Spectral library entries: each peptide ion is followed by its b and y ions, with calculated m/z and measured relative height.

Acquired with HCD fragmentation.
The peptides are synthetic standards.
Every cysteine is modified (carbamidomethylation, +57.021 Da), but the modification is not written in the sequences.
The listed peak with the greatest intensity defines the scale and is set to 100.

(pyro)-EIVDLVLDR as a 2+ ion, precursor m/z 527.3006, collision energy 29
175.119; 20% [y1]
290.146; 21% [y2]
324.192; 21% [b3]
403.230; 100% [y3]
415.243; 6% [y7²⁺]
439.219; 78% [b4]
502.298; 99% [y4]
552.303; 26% [b5]
615.382; 35% [y5]
730.409; 83% [y6]
829.478; 6% [y7]

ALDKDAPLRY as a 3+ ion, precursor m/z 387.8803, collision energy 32
182.081; 3% [y1]
185.128; 11% [b2]
274.663; 23% [y4²⁺]
300.155; 2% [b3]
338.182; 18% [y2]
428.250; 3% [b4]
431.743; 12% [y7²⁺]
451.266; 60% [y3]
489.256; 9% [y8²⁺]
543.277; 18% [b5]
545.798; 3% [y9²⁺]
548.319; 100% [y4]
614.314; 9% [b6]
619.356; 71% [y5]
734.383; 65% [y6]
862.478; 5% [y7]
977.505; 3% [y8]

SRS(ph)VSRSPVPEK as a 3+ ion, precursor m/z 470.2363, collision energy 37
147.113; 74% [y1]
244.140; 15% [b2]
276.155; 16% [y2]
285.168; 4% [y5²⁺]
328.684; 7% [y6²⁺]
373.208; 71% [y3]
377.174; 15% [b6²⁺]
406.735; 3% [y7²⁺]
411.139; 7% [b3]
420.690; 30% [b7²⁺]
450.251; 4% [y8²⁺]
469.216; 34% [b8²⁺]
472.277; 3% [y4]
499.785; 2% [y9²⁺]
518.750; 100% [b9²⁺]
567.277; 5% [b10²⁺]
597.239; 2% [b5]
631.798; 8% [b11²⁺]
656.361; 5% [y6]
753.340; 3% [b6]
840.372; 2% [b7]
1036.494; 4% [b9]

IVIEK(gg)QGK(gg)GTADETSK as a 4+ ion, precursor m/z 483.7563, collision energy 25
147.113; 4% [y1]
213.160; 63% [b2]
234.145; 5% [y2]
290.135; 4% [y5²⁺]
325.653; 3% [y6²⁺]
326.244; 4% [b3]
335.193; 13% [y3]
349.216; 2% [b5²⁺]
376.177; 1% [y7²⁺]
413.245; 1% [b6²⁺]
428.242; 4% [b10³⁺]
464.235; 15% [y4]
493.246; 3% [y12³⁺]
525.757; 8% [y9²⁺]
554.267; 26% [y10²⁺]
573.955; 100% [y14³⁺]
579.262; 28% [y5]
606.978; 26% [y15³⁺]
618.297; 6% [y11²⁺]
650.299; 21% [y6]
734.891; 2% [b12²⁺]
739.366; 26% [y12²⁺]
751.347; 7% [y7]
799.413; 3% [b13²⁺]
803.887; 30% [y13²⁺]
808.368; 29% [y8]
860.429; 3% [y14²⁺]
1107.528; 2% [y10]

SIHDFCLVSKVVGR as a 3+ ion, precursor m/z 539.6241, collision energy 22
201.123; 9% [b2]
338.182; 27% [b3]
430.277; 18% [y4]
582.832; 18% [y10²⁺]
640.345; 73% [y11²⁺]
645.404; 27% [y6]
708.874; 100% [y12²⁺]
873.392; 9% [b7]

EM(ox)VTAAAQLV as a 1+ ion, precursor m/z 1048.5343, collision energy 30
277.085; 67% [b2]
376.154; 68% [b3]
477.201; 29% [b4]
548.238; 52% [b5]
619.276; 100% [b6]
690.313; 71% [b7]
818.371; 38% [b8]

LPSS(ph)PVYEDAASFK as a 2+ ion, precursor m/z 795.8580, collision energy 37
147.113; 35% [y1]
211.144; 26% [b2]
294.181; 37% [y2]
298.176; 5% [b3]
381.213; 46% [y3]
452.250; 23% [y4]
465.174; 2% [b4]
523.287; 43% [y5]
563.774; 8% [y10²⁺]
638.314; 31% [y6]
661.296; 9% [b6]
739.316; 7% [y13²⁺]
767.357; 37% [y7]
930.420; 100% [y8]
953.402; 3% [b8]
1029.489; 22% [y9]
1068.429; 8% [b9]
1126.542; 43% [y10]
1139.466; 2% [b10]
1380.572; 3% [y12]

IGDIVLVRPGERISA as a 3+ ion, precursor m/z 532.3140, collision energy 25
171.113; 9% [b2]
286.140; 15% [b3]
399.224; 4% [b4]
433.777; 1% [b8²⁺]
443.249; 3% [y8²⁺]
492.783; 8% [y9²⁺]
498.292; 3% [b5]
549.325; 27% [y10²⁺]
598.859; 53% [y11²⁺]
655.401; 18% [y12²⁺]
712.915; 42% [y13²⁺]
729.389; 2% [y7]
741.425; 100% [y14²⁺]

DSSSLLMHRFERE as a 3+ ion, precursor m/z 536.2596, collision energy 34
148.060; 9% [y1]
203.066; 23% [b2]
304.162; 6% [y2]
368.690; 4% [y5²⁺]
377.130; 1% [b4]
433.204; 1% [y3]
437.220; 12% [y6²⁺]
502.740; 31% [y7²⁺]
559.282; 59% [y8²⁺]
580.273; 3% [y4]
615.824; 40% [y9²⁺]
659.340; 73% [y10²⁺]
702.856; 100% [y11²⁺]
746.372; 7% [y12²⁺]

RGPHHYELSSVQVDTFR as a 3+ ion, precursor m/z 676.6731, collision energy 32
175.119; 20% [y1]
293.154; 49% [b5²⁺]
322.187; 5% [y2]
374.686; 26% [b6²⁺]
383.198; 3% [y6²⁺]
423.235; 25% [y3]
439.207; 100% [b7²⁺]
448.242; 52% [b4]
495.749; 35% [b8²⁺]
538.262; 18% [y4]
539.265; 20% [b9²⁺]
582.781; 11% [b10²⁺]
585.300; 32% [b5]
632.315; 8% [b11²⁺]
637.330; 31% [y5]
640.828; 6% [y11²⁺]
696.344; 6% [b12²⁺]
748.364; 20% [b6]
765.389; 45% [y6]
790.889; 6% [y13²⁺]
864.457; 18% [y7]
877.406; 12% [b7]
951.489; 26% [y8]
990.490; 5% [b8]
1038.521; 43% [y9]
1151.605; 23% [y10]
1164.554; 3% [b10]
1263.623; 6% [b11]
1280.648; 18% [y11]
1443.711; 11% [y12]